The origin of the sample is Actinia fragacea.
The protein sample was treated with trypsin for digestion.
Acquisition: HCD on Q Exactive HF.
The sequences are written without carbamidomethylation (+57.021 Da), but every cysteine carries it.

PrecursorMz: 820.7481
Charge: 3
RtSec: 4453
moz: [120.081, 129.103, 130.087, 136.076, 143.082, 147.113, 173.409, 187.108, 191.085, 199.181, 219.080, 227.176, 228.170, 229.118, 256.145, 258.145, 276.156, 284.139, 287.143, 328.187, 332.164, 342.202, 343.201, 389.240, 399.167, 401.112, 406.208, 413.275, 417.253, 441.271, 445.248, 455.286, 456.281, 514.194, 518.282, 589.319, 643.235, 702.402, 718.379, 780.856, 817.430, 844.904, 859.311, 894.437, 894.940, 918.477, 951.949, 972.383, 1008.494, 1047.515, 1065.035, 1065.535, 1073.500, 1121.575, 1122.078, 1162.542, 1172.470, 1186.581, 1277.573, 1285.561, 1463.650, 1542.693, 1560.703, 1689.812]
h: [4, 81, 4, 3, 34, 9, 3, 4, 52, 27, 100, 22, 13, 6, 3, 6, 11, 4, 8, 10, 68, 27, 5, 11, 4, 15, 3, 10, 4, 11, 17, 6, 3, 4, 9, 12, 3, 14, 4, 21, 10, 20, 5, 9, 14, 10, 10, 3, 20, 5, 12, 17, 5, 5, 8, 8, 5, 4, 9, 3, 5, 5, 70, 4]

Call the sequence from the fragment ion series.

The precursor at m/z 820.7481 with charge 3+ has a neutral mass of 2459.222 Da.

Reading the y ions from the C-terminus, with water plus a proton (19.018) as the start:
y1 147.113: +128.095 = K
y2 276.156: +129.043 = E
y3 389.240: +113.084 = L/I
y4 518.282: +129.042 = E
y5 589.319: +71.037 = A
y6 702.402: +113.083 = L/I
y7 817.430: +115.028 = D
y8 918.477: +101.047 = T
y9 1047.515: +129.038 = E
y10 1162.542: +115.027 = D
y11 1277.573: +115.031 = D
y12 1463.650: +186.077 = W
y13 1560.703: +97.053 = P
Step from the final y ion to the whole peptide (MH+): 899.53 = residues left unassigned

Here is the b series, read from the N-terminus and starting from a proton (1.007):
b2 219.080: +218.073 = possibly A + M(+15.99), or M + S
b3 332.164: +113.084 = L/I
b4 445.248: +113.084 = L/I

Joining the ladders at b 445.248 and y 1560.703: 455.29 = residues left unassigned

What the steps support is <gap 218.073>LL<gap 455.29>PWDDETDLAELEK; they leave the rest open. L stands for leucine or isoleucine, which have the same mass.

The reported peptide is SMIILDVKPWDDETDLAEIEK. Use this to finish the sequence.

218.073 = SM (calculated 218.073)
455.29 = LDVK (calculated 455.274)
Whole peptide: calculated 2459.214 Da, measured 2459.222.

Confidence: secure
Marked peaks:
  219.080 b2
  129.103 y1-H2O
  1560.703 y13
  332.164 b3
  191.085 a2
  342.202 internal ILD
  199.181 internal II-CO
  227.176 internal II
  780.856 y13++
  1008.494 y17++
  844.904 y14++
  445.248 b4
  1065.535 y18++ isotope
  702.402 y6
  894.940 y15++ isotope
  228.170 internal VK
  589.319 y5
  1065.035 y18++
  441.271 internal ILDV
  389.240 y3
  276.156 y2
  951.949 y16++
  328.187 internal LDV
  918.477 y8
  817.430 y7
  147.113 y1
  518.282 y4
  894.437 y15++
  1277.573 y11
  1162.542 y10
  1122.078 y19++ isotope
  455.286 internal IILD
  258.145 y2-H2O
  229.118 internal LD
  1047.515 y9
  1463.650 y12
  1121.575 y19++
  1542.693 y13-H2O
  417.253 a4
  130.087 y1-NH3
  284.139 internal PW
  514.194 internal PWDD
  399.167 internal PWD
  643.235 internal PWDDE
  256.145 internal PW-CO
  456.281 internal LDVK